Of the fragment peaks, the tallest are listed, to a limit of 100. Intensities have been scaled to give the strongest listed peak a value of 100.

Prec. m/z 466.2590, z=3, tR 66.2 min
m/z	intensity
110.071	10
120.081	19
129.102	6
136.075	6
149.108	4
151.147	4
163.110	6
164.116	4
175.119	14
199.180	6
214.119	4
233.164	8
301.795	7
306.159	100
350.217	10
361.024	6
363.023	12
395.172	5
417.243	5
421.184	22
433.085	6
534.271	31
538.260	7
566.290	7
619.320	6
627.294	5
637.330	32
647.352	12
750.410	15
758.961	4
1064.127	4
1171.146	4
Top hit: IVHTDALIIDMR
Reliability: 0.99
Next best: -
Modifications: none | Elemental formula: C61H105N17O18S | Monoisotopic mass: 1395.7544 Da | Protein match: Retinol-binding protein 3 (Rbp3, P49194) | Protein positions: 1069-1080 | Observed mass: 1395.755 Da | Order taken from the database: I1-H3, T4-D5
Fragment annotation:
ion	m/z
H immonium	110.071
y1	175.119
y2	306.159
b3	350.217
y3	421.184
y4	534.271
b5	566.290
b6-18	619.320
b6	637.330
y5	647.352
b7	750.410

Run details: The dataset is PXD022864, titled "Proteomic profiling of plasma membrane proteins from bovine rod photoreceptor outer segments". The study's record names Bos taurus and Mus musculus. Proteins were subjected to digestion with trypsin. MS2 spectra: HCD, acquired on Q Exactive HF.